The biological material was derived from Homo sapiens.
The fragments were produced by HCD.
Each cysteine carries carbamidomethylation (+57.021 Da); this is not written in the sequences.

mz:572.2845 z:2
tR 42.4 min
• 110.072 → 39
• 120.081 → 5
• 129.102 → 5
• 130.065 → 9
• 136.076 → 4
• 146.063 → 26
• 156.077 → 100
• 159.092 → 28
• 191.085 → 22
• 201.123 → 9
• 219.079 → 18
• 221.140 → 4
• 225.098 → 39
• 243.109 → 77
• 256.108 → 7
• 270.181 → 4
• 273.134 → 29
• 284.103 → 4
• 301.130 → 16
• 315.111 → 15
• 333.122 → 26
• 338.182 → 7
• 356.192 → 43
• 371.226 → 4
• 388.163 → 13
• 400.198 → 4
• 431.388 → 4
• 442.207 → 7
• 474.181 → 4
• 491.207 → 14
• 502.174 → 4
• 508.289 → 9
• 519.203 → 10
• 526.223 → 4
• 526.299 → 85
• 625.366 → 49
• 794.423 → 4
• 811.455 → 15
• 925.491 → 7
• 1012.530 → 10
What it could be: {"MSNWVGILSH": "99%"}
Modifications: none; Calculated mass: 1142.5543 Da; Precursor error: +0.2 ppm; Bond coverage: 8 of 9; Source protein: Poly [ADP-ribose] polymerase 2 (PARP2, Q9UGN5); Taxon: Homo sapiens; Observed mass: 1142.554 Da; Order not fixed by the main ion series: G6-I7
Peaks accounted for: imm. H at 110.072, y1 at 156.077, imm. W at 159.092, a2 at 191.085, internal LS at 201.123, b2 at 219.079, y2-H2O at 225.098, y2 at 243.109, internal VGI at 270.181, internal NW-CO at 273.134, internal NW at 301.130, b3-H2O at 315.111, b3 at 333.122, y3-H2O at 338.182, y3 at 356.192, internal GILS at 371.226, internal SNW at 388.163, internal NWV at 400.198, a4 at 491.207, b4-NH3 at 502.174, y5-H2O at 508.289, b4 at 519.203, y5 at 526.299, y6 at 625.366, y7 at 811.455, y8 at 925.491, y9 at 1012.530